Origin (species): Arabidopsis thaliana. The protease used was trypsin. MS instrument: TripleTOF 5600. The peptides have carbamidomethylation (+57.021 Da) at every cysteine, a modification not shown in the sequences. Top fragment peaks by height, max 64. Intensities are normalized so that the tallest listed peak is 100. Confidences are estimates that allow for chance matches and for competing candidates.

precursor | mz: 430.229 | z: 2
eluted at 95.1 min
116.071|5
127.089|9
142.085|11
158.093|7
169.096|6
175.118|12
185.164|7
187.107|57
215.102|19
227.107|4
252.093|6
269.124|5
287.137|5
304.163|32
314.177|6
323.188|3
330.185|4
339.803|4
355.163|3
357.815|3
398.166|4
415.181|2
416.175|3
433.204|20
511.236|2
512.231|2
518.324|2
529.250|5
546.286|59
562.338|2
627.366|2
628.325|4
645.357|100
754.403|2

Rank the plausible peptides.
DVVLEER, firm

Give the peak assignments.
645.36 = y5, 546.29 = y4, 187.11 = a2, 304.16 = y2, 433.20 = y3, 215.10 = b2, 175.12 = y1, 158.09 = y1-NH3, 314.18 = b3, 287.14 = y2-NH3, 628.33 = y5-NH3, 323.19 = y5++, 416.18 = y3-NH3

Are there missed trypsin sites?
The peptide contains none.

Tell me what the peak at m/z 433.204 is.
m/z 433.204 is identified as y3, representing the last 3 residues (EER), charge 1+.

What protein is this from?
DExH-box ATP-dependent RNA helicase DExH12 (BRR2A, Q9SYP1), residues 970 to 976 (shared; other genes: 3).

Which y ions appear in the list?
y1, y2, y3, y4 and y5.